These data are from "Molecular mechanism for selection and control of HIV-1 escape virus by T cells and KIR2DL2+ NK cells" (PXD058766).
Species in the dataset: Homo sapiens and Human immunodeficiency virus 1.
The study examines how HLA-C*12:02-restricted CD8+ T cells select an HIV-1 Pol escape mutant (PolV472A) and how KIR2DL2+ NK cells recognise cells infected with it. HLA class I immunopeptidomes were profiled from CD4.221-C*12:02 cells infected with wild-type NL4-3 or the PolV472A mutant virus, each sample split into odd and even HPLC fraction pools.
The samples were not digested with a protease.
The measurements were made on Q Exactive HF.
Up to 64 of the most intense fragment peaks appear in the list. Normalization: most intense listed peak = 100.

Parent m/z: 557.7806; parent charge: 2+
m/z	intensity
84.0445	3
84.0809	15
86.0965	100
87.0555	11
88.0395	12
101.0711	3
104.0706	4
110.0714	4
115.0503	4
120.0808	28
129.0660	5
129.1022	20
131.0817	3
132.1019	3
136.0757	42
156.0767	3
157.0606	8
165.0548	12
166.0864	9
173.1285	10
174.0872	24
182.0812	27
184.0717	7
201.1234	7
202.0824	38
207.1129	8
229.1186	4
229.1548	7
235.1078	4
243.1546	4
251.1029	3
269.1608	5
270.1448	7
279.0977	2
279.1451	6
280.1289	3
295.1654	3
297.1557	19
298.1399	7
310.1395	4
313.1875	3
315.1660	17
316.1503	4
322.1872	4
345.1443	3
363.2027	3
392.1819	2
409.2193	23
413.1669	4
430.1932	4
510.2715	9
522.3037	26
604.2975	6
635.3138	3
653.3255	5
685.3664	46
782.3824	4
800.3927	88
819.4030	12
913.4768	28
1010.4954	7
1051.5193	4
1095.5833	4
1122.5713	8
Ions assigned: 86.10 (immonium L/I); 87.06 (a1); 88.04 (immonium D); 120.08 (immonium F); 136.08 (immonium Y); 166.09 (y1); 173.13 (SI-CO internal); 174.09 (a2); 184.07 (b2-H2O); 201.12 (SI internal); 202.08 (b2); 229.12 (ID internal); 251.10 (DY-CO internal); 279.10 (DY internal); 297.16 (b3-H2O); 298.14 (b3-NH3); 315.17 (b3); 316.15 (SID internal); 322.19 (y2); 392.18 (IDY internal); 409.22 (y3); 413.17 (b4-NH3); 430.19 (b4); 522.30 (y4); 685.37 (y5); 782.38 (y6-H2O); 800.39 (y6); 913.48 (y7)
Shortlist: {"NSIDYISRF": 0.99}
Modifications: none
Calculated monoisotopic mass: 1113.5455 Da
Intensity explained: 71%
Cleavages seen: 7 of 8
Source protein: Protein cramped-like (CRAMP1, Q96RY5)
Protein positions: 1228-1236
Taxon: Homo sapiens
Measured neutral mass: 1113.547 Da
Stretches of unproven order: N1-S2